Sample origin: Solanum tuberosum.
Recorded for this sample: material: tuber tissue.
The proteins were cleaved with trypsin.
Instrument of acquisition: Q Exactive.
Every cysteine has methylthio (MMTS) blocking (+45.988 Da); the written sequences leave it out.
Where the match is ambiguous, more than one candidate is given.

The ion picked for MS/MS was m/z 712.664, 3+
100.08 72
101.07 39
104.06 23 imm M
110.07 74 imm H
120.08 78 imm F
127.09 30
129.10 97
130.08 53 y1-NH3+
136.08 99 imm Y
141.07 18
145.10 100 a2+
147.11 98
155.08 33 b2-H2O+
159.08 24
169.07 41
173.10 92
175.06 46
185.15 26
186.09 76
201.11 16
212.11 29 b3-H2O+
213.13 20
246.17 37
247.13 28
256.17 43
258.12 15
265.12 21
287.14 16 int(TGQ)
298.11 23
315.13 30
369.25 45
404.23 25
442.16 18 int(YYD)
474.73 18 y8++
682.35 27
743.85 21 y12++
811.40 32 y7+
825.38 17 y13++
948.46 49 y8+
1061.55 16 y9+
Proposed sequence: ATGQEYYDFLHEFMSAVK
Confidence in the match: fairly high
Runners-up: none in contention
Elemental formula: C98H138N22O30S
Theoretical neutral mass: 2134.9670 Da
Intensity explained: 41%
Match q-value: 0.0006